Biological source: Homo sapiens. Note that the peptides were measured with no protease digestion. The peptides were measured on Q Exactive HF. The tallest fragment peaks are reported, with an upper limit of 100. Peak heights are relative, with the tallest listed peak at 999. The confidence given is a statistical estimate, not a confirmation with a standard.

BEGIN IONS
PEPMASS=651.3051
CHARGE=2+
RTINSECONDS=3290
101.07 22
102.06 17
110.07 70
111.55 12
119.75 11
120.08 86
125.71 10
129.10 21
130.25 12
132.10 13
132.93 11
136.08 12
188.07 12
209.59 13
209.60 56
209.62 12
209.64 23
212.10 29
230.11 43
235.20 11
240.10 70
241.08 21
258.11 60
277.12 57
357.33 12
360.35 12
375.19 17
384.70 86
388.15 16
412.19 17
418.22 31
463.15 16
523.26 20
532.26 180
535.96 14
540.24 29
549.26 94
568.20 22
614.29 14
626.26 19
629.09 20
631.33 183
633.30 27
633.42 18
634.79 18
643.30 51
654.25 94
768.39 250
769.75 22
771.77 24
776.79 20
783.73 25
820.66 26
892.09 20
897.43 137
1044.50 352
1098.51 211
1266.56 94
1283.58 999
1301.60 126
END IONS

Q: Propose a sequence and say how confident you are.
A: QEFEHVNGRW
How sure: confident, 99%

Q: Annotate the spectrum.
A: a1 = 101.07; imm E = 102.06; imm H = 110.07; imm F = 120.08; a2 = 230.11; b2-H2O = 240.10; b2-NH3 = 241.08; b2 = 258.11; int. EF = 277.12; y6²⁺ = 384.70; b3-NH3 = 388.15; y3 = 418.22; y4 = 532.26; b9²⁺ = 549.26; y5 = 631.33; b5-NH3 = 654.25; y6 = 768.39; y7 = 897.43; y8 = 1044.50; precursor = 1301.60